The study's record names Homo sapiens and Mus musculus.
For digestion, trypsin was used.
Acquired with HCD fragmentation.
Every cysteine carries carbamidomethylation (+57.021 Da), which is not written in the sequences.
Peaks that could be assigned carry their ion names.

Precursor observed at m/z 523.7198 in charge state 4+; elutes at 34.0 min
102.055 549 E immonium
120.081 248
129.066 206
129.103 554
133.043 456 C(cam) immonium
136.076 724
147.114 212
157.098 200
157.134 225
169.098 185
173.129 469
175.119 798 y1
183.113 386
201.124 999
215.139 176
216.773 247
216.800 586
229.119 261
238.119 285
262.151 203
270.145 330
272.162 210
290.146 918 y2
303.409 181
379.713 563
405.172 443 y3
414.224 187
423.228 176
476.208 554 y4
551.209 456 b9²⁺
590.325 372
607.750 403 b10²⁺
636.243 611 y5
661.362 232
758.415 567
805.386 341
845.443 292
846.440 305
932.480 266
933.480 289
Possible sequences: {"VN[Deamidated]KECCHGDLLECADDR": "fairly confident"}
Calculated mass: 2090.8456 Da | Explained intensity: 33% | Cleavages seen: 7 of 16 | From protein: Albumin (Alb, P07724) | Protein positions: 265-281 | Organism: Mus musculus | Measured neutral mass: 2090.850 Da | Order not fixed by the main ion series: V1-D9, L11-E12